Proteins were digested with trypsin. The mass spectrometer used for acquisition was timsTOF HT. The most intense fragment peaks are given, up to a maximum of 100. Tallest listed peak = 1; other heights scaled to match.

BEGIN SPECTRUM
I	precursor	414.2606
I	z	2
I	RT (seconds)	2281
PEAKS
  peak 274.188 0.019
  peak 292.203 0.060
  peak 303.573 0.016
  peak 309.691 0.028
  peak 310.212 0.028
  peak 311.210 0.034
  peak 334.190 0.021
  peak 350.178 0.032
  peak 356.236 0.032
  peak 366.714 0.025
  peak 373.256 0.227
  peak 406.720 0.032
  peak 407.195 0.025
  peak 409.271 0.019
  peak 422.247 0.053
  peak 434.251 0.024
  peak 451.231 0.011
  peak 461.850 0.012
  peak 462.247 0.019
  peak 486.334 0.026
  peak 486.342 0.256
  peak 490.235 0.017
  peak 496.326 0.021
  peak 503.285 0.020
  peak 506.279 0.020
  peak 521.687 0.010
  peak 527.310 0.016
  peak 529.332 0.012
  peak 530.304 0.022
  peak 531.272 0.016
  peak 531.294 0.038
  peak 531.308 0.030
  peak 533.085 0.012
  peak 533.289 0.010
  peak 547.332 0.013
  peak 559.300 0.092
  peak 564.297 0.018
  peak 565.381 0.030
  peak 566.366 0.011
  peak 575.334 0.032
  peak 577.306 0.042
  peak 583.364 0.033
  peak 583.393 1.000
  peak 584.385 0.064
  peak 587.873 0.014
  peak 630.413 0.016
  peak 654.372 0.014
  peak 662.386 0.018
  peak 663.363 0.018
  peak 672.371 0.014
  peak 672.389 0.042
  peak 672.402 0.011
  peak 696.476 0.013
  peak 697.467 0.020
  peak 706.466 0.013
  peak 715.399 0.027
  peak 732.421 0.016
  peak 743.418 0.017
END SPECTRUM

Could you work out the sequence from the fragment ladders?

The precursor at m/z 414.2606, charge 2+, has a neutral mass of 826.507 Da.

Reading the y ions from the C-terminus, with water plus a proton (19.018) as the start:
y2 274.188: +255.170 = maybe R + V; order not shown
y3 373.256: +99.068 = V
y4 486.342: +113.086 = L/I
y5 583.393: +97.051 = P
y6 696.476: +113.083 = L/I
The gap from the last y ion to the whole peptide (MH+) is 131.04, which corresponds to M

Result: MLPLV[255.170 Da], incomplete where a mass is shown. Any L could be I.

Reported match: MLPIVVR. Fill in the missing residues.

255.170 = VR (calculated 255.170)
The peptide's calculated mass is 826.510 Da.

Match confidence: near certain
Fragment matches:
274.188  y2
373.256  y3
486.342  y4
583.393  y5
292.203  y5^2+
696.476  y6
566.366  y5-17
310.212  internal PIV